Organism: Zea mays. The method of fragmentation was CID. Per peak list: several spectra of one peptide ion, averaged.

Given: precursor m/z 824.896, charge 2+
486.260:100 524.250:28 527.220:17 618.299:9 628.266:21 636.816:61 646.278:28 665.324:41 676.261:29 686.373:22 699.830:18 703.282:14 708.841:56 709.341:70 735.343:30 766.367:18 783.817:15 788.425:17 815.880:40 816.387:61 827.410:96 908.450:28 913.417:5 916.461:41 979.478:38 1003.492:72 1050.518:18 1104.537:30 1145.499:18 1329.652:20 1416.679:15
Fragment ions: 486.26 (y4); 686.37 (y6 +SL); 916.46 (y8 +ET); 1003.49 (y9 +S); 1104.54 (y10 +T); 636.82 (y12++ +PA); 1329.65 (y13 +G); 665.32 (y13++); 1416.68 (y14 +S); 708.84 (y14++); 646.28 (b7); 699.83 (y14-H2O++); 527.22 (b6-H2O); 628.27 (b7-H2O); 1145.50 (b12-H2O); 815.88 (parent-H2O++); 709.34 (y14++ isotope); 816.39 (parent-H2O++ isotope)
First choice: TMSGPATSETSLPVDR, 99%
Modifications: none | Monoisotopic mass: 1647.7774 Da | Share of listed intensity explained: 68% | Bond coverage: 8 of 15